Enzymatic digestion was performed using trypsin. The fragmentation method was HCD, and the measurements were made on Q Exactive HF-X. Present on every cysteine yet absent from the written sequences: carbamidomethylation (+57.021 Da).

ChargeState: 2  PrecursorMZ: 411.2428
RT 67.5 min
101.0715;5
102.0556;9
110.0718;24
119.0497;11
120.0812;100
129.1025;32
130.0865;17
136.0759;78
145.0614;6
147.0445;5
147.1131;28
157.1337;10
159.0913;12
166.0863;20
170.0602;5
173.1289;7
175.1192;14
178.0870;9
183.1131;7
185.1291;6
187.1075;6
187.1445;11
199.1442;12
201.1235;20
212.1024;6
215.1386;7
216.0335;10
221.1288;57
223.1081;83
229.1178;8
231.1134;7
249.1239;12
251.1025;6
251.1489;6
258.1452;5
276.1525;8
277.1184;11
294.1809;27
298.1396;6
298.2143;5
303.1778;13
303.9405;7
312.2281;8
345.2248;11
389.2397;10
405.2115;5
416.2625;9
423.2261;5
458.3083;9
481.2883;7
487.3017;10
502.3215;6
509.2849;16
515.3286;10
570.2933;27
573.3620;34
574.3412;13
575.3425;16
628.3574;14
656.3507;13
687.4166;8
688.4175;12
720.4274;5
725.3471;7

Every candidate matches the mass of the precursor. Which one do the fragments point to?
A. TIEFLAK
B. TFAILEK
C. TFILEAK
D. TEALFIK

B fits best.

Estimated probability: 99%
Explained peaks:
* 120.0812 = immonium F
* 221.1288 = a2
* 573.3620 = y5
* 129.1025 = y1-H2O
* 147.1131 = y1
* 130.0865 = y1-NH3
* 249.1239 = b2
* 389.2397 = y3
* 102.0556 = immonium E
* 276.1525 = y2
* 231.1134 = b2-H2O
* 502.3215 = y4
* 258.1452 = y2-H2O
* 298.2143 = int. AIL
* 720.4274 = y6